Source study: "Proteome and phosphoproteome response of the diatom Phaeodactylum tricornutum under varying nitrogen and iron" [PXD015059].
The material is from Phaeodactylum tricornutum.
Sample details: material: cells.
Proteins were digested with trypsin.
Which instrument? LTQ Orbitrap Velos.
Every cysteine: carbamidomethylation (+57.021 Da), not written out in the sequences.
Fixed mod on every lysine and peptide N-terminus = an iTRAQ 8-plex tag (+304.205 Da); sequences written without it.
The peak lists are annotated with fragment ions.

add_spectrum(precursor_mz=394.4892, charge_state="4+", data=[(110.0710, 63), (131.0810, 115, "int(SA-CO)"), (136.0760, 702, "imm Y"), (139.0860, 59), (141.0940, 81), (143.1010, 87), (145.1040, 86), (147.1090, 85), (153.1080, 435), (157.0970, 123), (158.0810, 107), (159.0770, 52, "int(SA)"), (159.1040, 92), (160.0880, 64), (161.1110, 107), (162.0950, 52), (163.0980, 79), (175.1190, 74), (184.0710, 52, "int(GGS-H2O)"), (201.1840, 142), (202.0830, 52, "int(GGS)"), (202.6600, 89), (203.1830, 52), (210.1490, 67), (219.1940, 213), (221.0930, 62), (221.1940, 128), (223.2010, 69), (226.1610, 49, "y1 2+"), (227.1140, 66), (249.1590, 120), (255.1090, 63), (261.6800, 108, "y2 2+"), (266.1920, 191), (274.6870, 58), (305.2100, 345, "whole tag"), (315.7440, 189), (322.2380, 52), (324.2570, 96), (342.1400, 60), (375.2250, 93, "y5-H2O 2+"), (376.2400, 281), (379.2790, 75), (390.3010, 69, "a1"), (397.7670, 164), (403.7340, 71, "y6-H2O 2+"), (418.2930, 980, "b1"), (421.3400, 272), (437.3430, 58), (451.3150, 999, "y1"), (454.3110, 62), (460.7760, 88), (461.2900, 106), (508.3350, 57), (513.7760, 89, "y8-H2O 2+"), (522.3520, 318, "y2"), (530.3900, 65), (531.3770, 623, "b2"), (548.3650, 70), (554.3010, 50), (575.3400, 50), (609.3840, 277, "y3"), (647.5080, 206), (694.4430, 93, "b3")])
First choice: ILYGGSASAK
Estimated probability: 99%
Modifications: only the fixed ones
Formula: C57[13C]14H119N17[15N]2O20
Calculated monoisotopic mass: 1573.9289 Da
Mass error: -0.8 ppm
Matched intensity: 51%
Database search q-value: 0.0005
Protein match: Triosephosphate isomerase/glyceraldehyde-3-phosphate dehydrogenase (TPI-GapC3, Q9LE93)
Residues: 232-241
Species: Phaeodactylum tricornutum
Precursor neutral mass: 1573.928 Da
Order not shown by the fragments: G4-A7